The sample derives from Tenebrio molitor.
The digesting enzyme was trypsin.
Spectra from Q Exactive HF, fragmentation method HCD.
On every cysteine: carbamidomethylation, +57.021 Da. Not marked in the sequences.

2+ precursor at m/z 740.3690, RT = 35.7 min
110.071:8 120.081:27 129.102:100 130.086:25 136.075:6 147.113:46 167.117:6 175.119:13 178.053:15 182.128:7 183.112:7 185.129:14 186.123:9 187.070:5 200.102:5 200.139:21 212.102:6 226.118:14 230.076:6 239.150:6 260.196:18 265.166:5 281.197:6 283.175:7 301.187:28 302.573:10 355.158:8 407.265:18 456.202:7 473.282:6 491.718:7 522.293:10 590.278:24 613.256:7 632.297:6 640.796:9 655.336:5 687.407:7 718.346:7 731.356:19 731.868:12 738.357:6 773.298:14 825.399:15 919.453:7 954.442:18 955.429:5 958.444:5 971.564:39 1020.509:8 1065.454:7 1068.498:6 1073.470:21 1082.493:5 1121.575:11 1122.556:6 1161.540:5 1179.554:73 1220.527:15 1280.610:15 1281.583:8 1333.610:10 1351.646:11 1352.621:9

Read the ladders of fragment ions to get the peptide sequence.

Precursor at m/z 740.3690 and 2+, hence neutral mass 1478.723 Da.

Reading the y ions from the C-terminus, with water plus a proton (19.018) as the start:
y1 147.113: +128.095 = K
y2 260.196: +113.083 = L/I
y3 407.265: +147.069 = F
y4 522.293: +115.028 = D
y6 738.357: +216.064 = a gap that may be D + T, or E + S (this step gives no order)
y7 825.399: +87.042 = S
y8 954.442: +129.043 = E
y9 1082.493: +128.051 = Q
y10 1179.554: +97.061 = P
y11 1280.610: +101.056 = T
y12 1351.646: +71.036 = A
MH+ - last y ion: 128.08 = K

The b ions, taken from the N-terminus, build up from a proton (1.007):
b2 200.139: +199.132 = a gap that may be A + K (this step gives no order)
b3 301.187: +101.048 = T
b(n) 655.336: +354.149 = unidentified residues
b(n) 958.444: +303.108 = unidentified residues
b(n) 1073.470: +115.026 = D
b(n) 1220.527: +147.057 = F
b(n) 1333.610: +113.083 = L/I
Last b ion to MH+ minus water: 128.11 = K

From these steps alone: KATPQES[gap 216.064]DFLK. L is written for L/I.

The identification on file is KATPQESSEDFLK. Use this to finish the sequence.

SE weighs 216.075, for the gap of 216.064.
The peptide's calculated mass is 1478.725 Da.

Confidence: very strong, 99%
Matched peaks:
y1 147.113
y2 260.196
y3 407.265
y4 522.293
y6 738.357
y7 825.399
y8 954.442
y9 1082.493
y10 1179.554
y10++ 590.278
y11 1280.610
y11++ 640.796
y12 1351.646
b2 200.139
b3 301.187
b6 655.336
b9 958.444
b10 1073.470
b11 1220.527
b12 1333.610
y1-H2O 129.102
y1-NH3 130.086
y9-NH3 1065.454
y10-H2O 1161.540
y11-NH3++ 632.297
b2-H2O 182.128
b2-NH3 183.112
b3-H2O 283.175
precursor-H2O++ 731.356
precursor-NH3++ 731.868
internal PQ 226.118
internal PQE 355.158
imm F 120.081